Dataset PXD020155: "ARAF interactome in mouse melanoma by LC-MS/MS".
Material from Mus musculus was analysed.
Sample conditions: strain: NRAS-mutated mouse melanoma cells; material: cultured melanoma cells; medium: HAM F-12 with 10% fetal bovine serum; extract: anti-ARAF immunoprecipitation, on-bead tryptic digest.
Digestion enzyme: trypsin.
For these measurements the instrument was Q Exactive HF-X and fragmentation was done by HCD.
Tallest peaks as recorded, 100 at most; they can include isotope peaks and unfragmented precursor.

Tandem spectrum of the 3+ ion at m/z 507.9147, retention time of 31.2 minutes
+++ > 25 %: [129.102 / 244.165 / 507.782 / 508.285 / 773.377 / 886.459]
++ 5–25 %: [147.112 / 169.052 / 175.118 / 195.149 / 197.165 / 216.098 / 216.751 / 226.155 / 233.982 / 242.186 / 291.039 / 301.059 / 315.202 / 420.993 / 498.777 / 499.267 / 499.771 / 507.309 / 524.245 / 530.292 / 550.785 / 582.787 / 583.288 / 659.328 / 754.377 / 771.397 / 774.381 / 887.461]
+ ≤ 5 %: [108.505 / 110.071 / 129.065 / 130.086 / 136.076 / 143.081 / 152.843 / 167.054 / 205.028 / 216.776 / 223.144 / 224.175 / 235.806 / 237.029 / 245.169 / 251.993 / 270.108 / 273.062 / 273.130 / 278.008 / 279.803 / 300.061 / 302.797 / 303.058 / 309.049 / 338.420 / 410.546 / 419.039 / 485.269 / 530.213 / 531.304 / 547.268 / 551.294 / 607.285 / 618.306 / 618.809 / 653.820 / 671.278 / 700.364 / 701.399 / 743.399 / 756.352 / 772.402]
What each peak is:
ion	m/z
y(1) +K	147.112
y(2) +P	244.165
y(9)^2	547.268
y(10)^2 +A	582.787
y(11)^2 +A	618.306
y(12)^2 +A	653.820
b(2) +TN	216.098
y(1)-H2O	129.102
y(1)-NH3	130.086
y(2)-H2O	226.155
y(10)-CH4SO^2	550.785
b(3)-NH3	270.108
y(2) iso1	245.169
y(10)^2 iso1	583.288
y(11)^2 iso1	618.809
Call: TNAAAMNM(+15.99)GRPFPK
Chance of being right: 55%
Lower-ranked matches: TNAAAM(+15.99)NMGRPFPK 40%
The doubt is over which residue is modified.
Protein match: La-related protein 4 (Larp4, Q8BWW4)
Probably mixed in: KLNESQAPK [z=2] - b(2) 242.186, y(3) 315.202, b(4) 485.269, y(5) 530.292, b(6) 700.364, b(7) 771.397, y(7) 773.377, y(8) 886.459